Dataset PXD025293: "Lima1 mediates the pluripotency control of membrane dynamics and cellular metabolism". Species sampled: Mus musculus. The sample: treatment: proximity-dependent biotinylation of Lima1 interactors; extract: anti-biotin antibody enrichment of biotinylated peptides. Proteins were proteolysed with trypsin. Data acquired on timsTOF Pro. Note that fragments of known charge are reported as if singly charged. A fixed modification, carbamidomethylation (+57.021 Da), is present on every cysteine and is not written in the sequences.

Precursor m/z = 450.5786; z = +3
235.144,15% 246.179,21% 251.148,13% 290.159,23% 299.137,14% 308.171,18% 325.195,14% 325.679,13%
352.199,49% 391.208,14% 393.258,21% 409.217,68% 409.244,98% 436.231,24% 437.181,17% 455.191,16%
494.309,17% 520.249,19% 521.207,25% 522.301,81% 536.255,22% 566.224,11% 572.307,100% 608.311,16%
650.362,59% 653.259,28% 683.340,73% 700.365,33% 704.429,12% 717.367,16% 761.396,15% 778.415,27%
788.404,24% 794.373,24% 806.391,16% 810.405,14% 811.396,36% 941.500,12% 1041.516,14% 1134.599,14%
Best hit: TLHGLQQYYVK
Reliability: 99%
Elemental formula: C63H96N16O17 | Share of listed intensity explained: 69% | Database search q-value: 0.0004 | Order not fixed by the main ion series: T1-H3, V10-K11
Identified fragments:
572.307 y4+
409.244 y3+
522.301 b5+
683.340 y5-NH3+
409.217 b4+
650.362 b6+
352.199 b3+
811.396 y6-NH3+
700.365 y5+
778.415 b7+
436.231 internal-HGLQ
246.179 y2+
308.171 internal-LHG
494.309 a5+
455.191 internal-QYY
761.396 b7-NH3+
391.208 b4-H2O+
325.679 b6++
251.148 internal-LH
941.500 b8+